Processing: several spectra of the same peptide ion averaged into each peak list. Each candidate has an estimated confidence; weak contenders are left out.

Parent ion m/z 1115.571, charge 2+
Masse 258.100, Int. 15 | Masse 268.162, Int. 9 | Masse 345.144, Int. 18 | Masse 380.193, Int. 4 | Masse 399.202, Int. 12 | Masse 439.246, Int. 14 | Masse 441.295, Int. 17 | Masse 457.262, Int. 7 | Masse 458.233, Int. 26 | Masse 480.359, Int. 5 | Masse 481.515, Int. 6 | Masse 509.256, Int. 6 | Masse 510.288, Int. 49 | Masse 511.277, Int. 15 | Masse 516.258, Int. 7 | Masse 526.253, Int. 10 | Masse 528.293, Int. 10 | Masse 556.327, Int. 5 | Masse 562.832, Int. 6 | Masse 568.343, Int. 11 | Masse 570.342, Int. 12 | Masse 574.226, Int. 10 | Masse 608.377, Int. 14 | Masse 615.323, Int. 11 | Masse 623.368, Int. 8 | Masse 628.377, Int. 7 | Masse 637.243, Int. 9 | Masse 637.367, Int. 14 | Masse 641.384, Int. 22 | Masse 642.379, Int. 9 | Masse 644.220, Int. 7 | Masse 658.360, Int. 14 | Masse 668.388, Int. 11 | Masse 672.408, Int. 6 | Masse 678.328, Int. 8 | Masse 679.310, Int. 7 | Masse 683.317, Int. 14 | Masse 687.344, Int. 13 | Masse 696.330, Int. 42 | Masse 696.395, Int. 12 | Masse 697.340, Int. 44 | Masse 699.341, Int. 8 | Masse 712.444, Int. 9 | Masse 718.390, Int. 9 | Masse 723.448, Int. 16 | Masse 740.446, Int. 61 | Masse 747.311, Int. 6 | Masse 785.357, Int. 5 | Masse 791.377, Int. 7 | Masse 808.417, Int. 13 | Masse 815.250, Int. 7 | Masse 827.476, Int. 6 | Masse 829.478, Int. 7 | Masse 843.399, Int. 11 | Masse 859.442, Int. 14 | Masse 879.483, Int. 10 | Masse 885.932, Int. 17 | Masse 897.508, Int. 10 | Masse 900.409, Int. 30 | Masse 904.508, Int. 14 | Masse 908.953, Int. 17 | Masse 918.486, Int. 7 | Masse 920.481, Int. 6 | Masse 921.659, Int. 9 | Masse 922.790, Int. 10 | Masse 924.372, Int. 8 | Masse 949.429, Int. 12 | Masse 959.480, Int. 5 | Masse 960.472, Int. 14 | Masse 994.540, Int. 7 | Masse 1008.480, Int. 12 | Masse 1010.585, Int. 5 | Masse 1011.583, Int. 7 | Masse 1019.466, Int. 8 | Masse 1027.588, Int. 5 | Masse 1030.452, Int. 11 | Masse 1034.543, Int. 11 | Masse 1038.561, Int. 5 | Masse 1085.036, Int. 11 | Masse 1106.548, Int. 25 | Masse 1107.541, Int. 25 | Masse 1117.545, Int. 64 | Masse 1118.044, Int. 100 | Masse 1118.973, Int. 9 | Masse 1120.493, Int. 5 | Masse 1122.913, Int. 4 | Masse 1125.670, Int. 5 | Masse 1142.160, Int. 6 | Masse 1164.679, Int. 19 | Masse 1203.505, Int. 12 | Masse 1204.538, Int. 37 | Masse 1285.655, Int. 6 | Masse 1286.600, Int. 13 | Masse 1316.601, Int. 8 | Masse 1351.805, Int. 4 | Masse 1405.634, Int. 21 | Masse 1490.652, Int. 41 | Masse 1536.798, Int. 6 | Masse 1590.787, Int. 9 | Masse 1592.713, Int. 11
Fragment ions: {"740.446": "b7", "510.288": "b5-18", "696.330": "y6", "1490.652": "y14", "900.409": "y8", "1106.548": "precursor-18(2+)", "641.384": "b6", "441.295": "internal LTLL", "1203.505": "y11", "843.399": "y7", "528.293": "b5", "642.379": "b6 13C", "712.444": "a7", "1316.601": "y12", "678.328": "y6-18", "623.368": "b6-18", "679.310": "y6-17", "827.476": "b8", "1027.588": "b10"}
Peptide call: EALTLLVSSLSSEGFPSHAER
Reliability: 90%
Formula: C97H156N26O34; Intensity explained: 27%; Cleavages seen: 9 of 20; Order not fixed by the main ion series: E1-L5, S11-E13, P16-R21

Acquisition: Sample: Zea mays. Peptides were fragmented with CID.